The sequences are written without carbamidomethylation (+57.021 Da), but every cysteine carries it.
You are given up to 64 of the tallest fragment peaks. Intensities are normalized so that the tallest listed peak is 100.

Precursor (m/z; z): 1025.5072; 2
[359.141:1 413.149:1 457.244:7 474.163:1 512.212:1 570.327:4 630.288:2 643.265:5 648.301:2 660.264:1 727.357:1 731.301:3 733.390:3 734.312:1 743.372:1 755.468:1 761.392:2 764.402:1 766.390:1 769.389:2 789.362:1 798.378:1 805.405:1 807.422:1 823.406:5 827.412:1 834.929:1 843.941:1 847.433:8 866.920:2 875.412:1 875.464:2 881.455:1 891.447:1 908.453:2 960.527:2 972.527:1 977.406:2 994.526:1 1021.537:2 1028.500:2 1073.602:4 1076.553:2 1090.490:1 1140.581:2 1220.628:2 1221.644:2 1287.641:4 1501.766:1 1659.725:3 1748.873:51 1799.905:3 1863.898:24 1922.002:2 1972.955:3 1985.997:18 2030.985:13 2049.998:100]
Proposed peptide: SVDPNM[Oxidation]AVM[Oxidation]LLNYLYFK (prob. 99%)
Monoisotopic mass: 2048.9951 Da; Backbone bonds with an ion: 12 of 16; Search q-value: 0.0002
Peaks accounted for: 457.244 -> y3; 570.327 -> y4; 733.390 -> y5; 847.433 -> y6; 1073.602 -> y8; 1220.628 -> y9; 769.389 -> y12²⁺; 1748.873 -> y14; 1863.898 -> y15; 660.264 -> b6; 731.301 -> b7; 977.406 -> b9; 1090.490 -> b10; 1799.905 -> y15-CH4SO; 2049.998 -> parent; 474.163 -> internal DPNM[Oxidation]

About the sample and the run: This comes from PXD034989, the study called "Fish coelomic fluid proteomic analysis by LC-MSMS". The protease here was trypsin. Instrument | timsTOF Pro.